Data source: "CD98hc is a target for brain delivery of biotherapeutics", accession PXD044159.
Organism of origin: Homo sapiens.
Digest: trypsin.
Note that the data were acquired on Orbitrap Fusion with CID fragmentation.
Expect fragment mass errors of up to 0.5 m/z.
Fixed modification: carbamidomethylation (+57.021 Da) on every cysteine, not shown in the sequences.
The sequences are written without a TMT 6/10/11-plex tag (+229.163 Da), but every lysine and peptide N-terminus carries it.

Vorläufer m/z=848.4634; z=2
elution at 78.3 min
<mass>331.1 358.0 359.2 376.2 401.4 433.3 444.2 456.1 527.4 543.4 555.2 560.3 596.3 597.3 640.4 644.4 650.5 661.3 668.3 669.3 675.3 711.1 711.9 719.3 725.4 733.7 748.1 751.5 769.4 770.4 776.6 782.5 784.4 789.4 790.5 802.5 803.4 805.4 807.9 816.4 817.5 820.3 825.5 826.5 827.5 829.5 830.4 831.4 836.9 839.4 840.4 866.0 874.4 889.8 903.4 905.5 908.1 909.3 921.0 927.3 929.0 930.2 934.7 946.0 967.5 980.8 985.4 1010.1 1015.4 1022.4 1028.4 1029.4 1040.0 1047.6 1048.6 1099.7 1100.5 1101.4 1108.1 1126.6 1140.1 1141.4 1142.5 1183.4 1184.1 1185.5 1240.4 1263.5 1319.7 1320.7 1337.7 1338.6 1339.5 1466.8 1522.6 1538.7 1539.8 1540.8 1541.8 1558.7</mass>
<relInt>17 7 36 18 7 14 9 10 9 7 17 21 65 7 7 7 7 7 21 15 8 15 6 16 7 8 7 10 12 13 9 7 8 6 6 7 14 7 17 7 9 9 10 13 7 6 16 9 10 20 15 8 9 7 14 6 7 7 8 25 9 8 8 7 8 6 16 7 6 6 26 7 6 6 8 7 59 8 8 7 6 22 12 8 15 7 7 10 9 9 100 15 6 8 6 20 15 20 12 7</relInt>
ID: EPVLTSEDYGK (0.99)
Modifications: only the fixed ones
Formula: C70[13C]8H124N14[15N]2O25
Monoisotopic mass: 1694.9133 Da
Precursor error: -0.6 ppm
Matched intensity: 45%
Bonds covered: 9 of 10
Source protein: Spectrin alpha chain, erythrocytic 1 (SPTA1, P02549)
Location: 284-294
Organism: Homo sapiens
Neutral mass: 1694.912 Da
Ions assigned:
a1+: 331.1
b1+: 359.2
y1+: 376.2
y2+: 433.3
b2+: 456.1
a3+: 527.4
b3+: 555.2
y3+: 596.3
y3+ M+1: 597.3
a4+: 640.4
b4+: 668.3
b5+: 769.4
p-H2O++: 839.4
y6-H2O+: 909.3
y6+: 927.3
b7-H2O+: 967.5
b7+: 985.4
y7+: 1028.4
y7+ M+1: 1029.4
b8+: 1100.5
b8+ M+1: 1101.4
y8+: 1141.4
y8+ M+1: 1142.5
b9+: 1263.5
y10+: 1337.7
y10+ M+1: 1338.6